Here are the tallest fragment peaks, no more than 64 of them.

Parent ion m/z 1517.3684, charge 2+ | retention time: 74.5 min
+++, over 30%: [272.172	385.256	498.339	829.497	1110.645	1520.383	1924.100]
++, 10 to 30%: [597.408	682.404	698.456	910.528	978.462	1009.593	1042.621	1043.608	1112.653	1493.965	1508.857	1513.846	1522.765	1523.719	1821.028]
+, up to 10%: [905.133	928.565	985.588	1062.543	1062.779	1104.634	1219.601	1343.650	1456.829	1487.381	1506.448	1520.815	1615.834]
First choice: VQDLLLLDVTPLSLGLETAGGVMTVLIPR - very high
Molecular formula: C137H237N33O41S
Explained intensity: 68%
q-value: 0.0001
Assignments: 272.17 [y2], 498.34 [y4], 385.26 [y3], 829.50 [y7], 1924.10 [y19], 1110.65 [b10], 1508.86 [p-NH3 2+], 1009.59 [b9], 1513.85 [y15], 910.53 [b8], 597.41 [y5], 698.46 [y6], 1456.83 [y14], 985.59 [y9], 928.57 [y8]

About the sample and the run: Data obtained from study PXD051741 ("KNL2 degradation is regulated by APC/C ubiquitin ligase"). The sample under study is from Arabidopsis thaliana. Peptides were produced with trypsin as the protease. Instrument used: maXis.